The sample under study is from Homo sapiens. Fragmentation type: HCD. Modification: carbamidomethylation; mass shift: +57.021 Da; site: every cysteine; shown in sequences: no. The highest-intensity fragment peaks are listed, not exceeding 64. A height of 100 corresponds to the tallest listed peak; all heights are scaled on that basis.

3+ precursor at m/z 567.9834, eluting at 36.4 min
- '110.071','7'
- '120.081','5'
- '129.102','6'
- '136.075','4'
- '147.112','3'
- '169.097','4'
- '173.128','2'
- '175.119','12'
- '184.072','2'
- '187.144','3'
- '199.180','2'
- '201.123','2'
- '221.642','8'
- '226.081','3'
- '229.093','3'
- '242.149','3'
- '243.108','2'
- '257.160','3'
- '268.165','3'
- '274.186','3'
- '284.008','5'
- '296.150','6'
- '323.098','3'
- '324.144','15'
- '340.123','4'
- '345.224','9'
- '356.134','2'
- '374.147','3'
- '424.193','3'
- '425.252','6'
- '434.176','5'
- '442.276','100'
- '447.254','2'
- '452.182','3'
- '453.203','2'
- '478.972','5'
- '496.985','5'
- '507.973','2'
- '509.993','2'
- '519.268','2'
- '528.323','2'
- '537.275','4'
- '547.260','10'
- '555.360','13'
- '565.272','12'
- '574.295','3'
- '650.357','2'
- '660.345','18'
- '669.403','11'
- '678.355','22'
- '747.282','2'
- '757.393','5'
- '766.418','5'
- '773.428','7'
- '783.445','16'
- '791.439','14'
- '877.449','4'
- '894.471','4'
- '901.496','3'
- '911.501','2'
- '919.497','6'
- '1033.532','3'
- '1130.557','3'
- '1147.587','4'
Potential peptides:
* EANHLLLQNNLPAVR	very high
Mods: none; Formula: C74H124N24O22; Precursor error: -2.2 ppm; Matched intensity: 74%; Bonds covered: 10 of 14; Protein match: T-complex protein 1 subunit epsilon (CCT5, P48643); Species: Homo sapiens; Neutral mass: 1700.928 Da; Stretches of unproven order: E1-L5
Ions assigned: immonium H = 110.071; int PA = 169.097; y(1) = 175.119; y(4)²⁺ = 221.642; int NN = 229.093; int LQ = 242.149; int QN = 243.108; y(2)-NH3 = 257.160; int PAV = 268.165; y(2) = 274.186; y(3) = 345.224; y(4)-NH3 = 425.252; b(4)-H2O = 434.176; y(4) = 442.276; a(5) = 537.275; b(5)-H2O = 547.260; y(5) = 555.360; b(5) = 565.272; b(10)²⁺ = 574.295; a(6) = 650.357; b(6)-H2O = 660.345; y(6) = 669.403; b(6) = 678.355; y(7)-NH3 = 766.418; b(7)-H2O = 773.428; y(7) = 783.445; b(7) = 791.439; y(8)-NH3 = 894.471; y(8) = 911.501; b(8) = 919.497; b(9) = 1033.532; b(10)-NH3 = 1130.557; b(10) = 1147.587